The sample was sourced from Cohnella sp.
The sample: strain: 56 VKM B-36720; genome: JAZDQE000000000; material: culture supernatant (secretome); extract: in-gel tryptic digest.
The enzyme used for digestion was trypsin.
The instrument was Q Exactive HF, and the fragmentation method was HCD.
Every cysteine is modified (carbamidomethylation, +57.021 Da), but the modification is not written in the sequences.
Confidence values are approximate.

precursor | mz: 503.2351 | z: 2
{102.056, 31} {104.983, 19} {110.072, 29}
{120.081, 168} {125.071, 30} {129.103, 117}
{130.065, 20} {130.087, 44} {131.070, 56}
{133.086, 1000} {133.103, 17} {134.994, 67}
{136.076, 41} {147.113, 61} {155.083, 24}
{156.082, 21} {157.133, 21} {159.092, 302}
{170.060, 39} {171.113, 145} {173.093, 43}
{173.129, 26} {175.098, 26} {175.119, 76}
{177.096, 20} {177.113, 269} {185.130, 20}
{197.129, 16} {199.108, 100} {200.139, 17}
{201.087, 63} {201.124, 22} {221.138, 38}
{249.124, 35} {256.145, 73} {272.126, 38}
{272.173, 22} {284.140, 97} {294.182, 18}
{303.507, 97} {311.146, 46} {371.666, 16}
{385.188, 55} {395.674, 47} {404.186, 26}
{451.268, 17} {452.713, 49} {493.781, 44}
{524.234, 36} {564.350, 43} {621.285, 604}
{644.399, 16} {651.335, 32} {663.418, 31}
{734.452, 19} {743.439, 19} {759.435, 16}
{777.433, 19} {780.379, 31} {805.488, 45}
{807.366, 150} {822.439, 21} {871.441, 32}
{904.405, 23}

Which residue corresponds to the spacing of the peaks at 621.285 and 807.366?
The spacing of 186.081 matches tryptophan (W), whose residue mass is 186.079.

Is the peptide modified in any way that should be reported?
None to report.

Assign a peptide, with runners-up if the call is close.
TPWPSMMR, confident, 98%

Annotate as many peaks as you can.
621.285 -> y5; 159.092 -> imm. W; 807.366 -> y6; 171.113 -> a2; 199.108 -> b2; 175.119 -> y1; 385.188 -> b3; 452.713 -> y7^2; 395.674 -> y6-NH3^2; 311.146 -> y5^2; 524.234 -> y4; 404.186 -> y6^2

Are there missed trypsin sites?
Zero missed sites.

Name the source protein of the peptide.
acetate--CoA ligase (DFP98_103114, A0A3D9KI87, Cohnella phaseoli), residues 412 to 419; number of other genes with the same peptide: 1.